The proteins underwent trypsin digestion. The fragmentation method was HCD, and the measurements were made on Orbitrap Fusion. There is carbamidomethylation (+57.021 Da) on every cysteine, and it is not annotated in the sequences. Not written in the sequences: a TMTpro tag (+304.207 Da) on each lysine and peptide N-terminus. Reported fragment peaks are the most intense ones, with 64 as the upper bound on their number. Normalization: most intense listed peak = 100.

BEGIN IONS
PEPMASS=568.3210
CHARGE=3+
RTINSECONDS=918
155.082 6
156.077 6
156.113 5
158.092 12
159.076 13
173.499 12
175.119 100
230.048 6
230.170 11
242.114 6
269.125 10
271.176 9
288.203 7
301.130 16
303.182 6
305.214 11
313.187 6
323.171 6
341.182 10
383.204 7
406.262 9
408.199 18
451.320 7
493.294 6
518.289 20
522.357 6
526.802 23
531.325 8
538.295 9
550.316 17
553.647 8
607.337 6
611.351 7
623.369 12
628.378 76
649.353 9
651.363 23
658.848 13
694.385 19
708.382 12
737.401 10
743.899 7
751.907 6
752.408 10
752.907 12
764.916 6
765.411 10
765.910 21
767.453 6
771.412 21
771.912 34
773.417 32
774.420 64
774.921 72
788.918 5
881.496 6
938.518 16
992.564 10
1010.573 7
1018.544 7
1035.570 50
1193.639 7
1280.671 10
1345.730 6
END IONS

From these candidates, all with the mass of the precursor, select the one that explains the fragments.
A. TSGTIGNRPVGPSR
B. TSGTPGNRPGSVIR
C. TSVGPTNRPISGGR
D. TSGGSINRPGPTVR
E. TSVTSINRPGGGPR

Option B.

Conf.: 0.99
Peaks accounted for: int PG (155.08); y1-NH3 (158.09); int GT (159.08); y1 (175.12); int PGS (242.11); int PGN (269.13); y2-NH3 (271.18); y2 (288.20); tag ion (305.21); int PGSV (341.18); b1 (406.26); b2 (493.29); y10-NH3 2+ (518.29); y10 2+ (526.80); y5 (531.33); b8 2+ (538.30); b3 (550.32); y6-NH3 (611.35); a4 (623.37); y6 (628.38); y13 2+ (649.35); b4 (651.36); b11 2+ (658.85); b12 2+ (708.38); y7-NH3 (767.45); y8-NH3 (881.50); y9-NH3 (938.52); y10-NH3 (1035.57); y12-NH3 (1193.64); y13-NH3 (1280.67)